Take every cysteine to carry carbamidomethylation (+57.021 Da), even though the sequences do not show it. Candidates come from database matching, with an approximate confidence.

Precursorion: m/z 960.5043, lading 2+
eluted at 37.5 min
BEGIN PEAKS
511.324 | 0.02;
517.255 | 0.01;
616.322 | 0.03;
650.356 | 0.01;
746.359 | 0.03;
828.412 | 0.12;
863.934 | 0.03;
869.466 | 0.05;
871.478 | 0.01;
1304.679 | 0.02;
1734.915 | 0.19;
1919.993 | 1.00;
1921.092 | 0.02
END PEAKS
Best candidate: ANPPHVGVVGATGLVGGMMR
Probability: 60%
Matched peaks:
b5: 517.255
b6: 616.322
y7-NH3: 746.359
b9: 871.478
y14: 1304.679
y18: 1734.915
precursor: 1919.993

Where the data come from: Organism: Caulobacter vibrioides NA1000. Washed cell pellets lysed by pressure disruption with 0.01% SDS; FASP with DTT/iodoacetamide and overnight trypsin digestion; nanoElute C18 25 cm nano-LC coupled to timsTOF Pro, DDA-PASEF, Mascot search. Recorded for this sample: strain: NA1000; material: whole cells. Cleavage enzyme: trypsin. The instrument was timsTOF Pro.